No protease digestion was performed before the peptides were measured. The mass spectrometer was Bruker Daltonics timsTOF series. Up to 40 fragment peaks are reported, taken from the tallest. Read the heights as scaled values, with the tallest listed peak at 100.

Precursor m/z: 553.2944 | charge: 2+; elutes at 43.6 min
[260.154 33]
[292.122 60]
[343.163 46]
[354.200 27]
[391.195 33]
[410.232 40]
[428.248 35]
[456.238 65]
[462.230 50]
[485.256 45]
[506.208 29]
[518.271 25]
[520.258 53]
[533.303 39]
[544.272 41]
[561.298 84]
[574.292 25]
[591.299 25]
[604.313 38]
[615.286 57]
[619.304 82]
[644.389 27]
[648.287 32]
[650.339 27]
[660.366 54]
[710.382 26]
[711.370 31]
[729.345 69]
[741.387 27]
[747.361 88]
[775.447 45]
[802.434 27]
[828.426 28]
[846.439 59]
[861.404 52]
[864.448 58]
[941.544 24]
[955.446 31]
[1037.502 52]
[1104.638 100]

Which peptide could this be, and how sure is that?
  GEVGIYQVQL 0.99

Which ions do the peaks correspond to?
y2 (260.154), y5 (650.339), b4 (343.163), b5 (456.238), b6 (619.304), b7 (747.361), b8 (846.439), b7-18 (729.345), b8-18 (828.426), a5 (428.248), parent-18^2+ (544.272), internal YQV (391.195), internal GIYQ (462.230)

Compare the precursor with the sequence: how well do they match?
A theoretical m/z of 553.2980 puts the error at -6.6 ppm.

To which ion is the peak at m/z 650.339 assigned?
The signal at m/z 650.339 is annotated y5: the last 5 residues (YQVQL), charge 1+.